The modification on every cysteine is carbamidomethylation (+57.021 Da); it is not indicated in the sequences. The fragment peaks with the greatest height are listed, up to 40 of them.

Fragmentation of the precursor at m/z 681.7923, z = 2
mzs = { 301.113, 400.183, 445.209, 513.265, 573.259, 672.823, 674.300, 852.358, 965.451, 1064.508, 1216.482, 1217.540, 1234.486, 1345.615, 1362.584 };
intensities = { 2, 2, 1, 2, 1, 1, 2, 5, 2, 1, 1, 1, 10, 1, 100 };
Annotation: 445.209 -> y3, 573.259 -> b5, 1216.482 -> b10, 1362.584 -> prec
Match: RGETESEEFEK with a sodium ion in place of a proton (+21.982 Da) (unlocalised) (confidence 40%)

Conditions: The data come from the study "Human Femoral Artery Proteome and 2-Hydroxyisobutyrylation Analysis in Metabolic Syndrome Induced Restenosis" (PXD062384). The sample is from Homo sapiens. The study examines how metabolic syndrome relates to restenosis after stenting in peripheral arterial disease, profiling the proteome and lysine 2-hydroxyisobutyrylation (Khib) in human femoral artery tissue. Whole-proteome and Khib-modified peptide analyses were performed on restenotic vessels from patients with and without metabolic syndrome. Protease: trypsin. The spectra were recorded on timsTOF Pro. The peak lists were processed by MaxQuant, which moves fragments of known charge to their 1+ m/z.